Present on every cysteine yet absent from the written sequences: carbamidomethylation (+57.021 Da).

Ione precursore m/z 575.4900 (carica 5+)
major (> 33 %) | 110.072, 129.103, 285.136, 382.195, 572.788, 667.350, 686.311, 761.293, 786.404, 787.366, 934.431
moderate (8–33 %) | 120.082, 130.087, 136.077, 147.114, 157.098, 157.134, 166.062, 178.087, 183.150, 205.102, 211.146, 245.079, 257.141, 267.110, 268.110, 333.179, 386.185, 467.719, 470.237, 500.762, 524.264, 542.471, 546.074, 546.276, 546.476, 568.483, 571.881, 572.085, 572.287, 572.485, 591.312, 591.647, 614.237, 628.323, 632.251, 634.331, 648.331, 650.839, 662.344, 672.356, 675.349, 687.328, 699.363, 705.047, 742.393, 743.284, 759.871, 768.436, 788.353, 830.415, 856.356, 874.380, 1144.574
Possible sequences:
* FHTMDELVEHYKKAPIFTSEHGEK 0.90
Modifications: none
Molecular formula: C130H193N33O39S
Precursor mass error: +9.8 ppm
Intensity explained: 78%
Bonds covered: 18 of 23
Species: Homo sapiens
Neutral mass: 2872.414 Da
Order not fixed by the main ion series: H10-K12, K13-A14, S19-E20, G22-E23
Matched peaks: immonium H (110.07) | immonium F (120.08) | y1-H2O (129.10) | y1-NH3 (130.09) | immonium Y (136.08) | y1 (147.11) | PI-CO internal (183.15) | PI internal (211.15) | DE internal (245.08) | a2 (257.14) | EH internal (267.11) | b2 (285.14) | y3 (333.18) | y10+++ (382.20) | b3 (386.19) | y8++ (467.72) | y4 (470.24) | y9++ (524.26) | y23^5 (546.07) | y23^5 isotope (546.28) | y23^5 2nd isotope (546.48) | precursor-H2O^5 (571.88) | precursor-NH3^5 (572.09) | precursor-NH3^5 isotope (572.29) | precursor-NH3^5 2nd isotope (572.49) | y10++ (572.79) | y15+++ (591.31) | y15+++ isotope (591.65) | b5-H2O (614.24) | b5 (632.25) | y16+++ (634.33) | y17+++ (667.35) | y12++ (672.36) | y6 (686.31) | y18+++ (705.05) | b6-H2O (743.28) | b6 (761.29) | y20+++ (786.40) | y7 (787.37) | b7 (874.38) | y8 (934.43) | y10 (1144.57)

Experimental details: This one is from Homo sapiens. enzyme=trypsin. These are HCD spectra.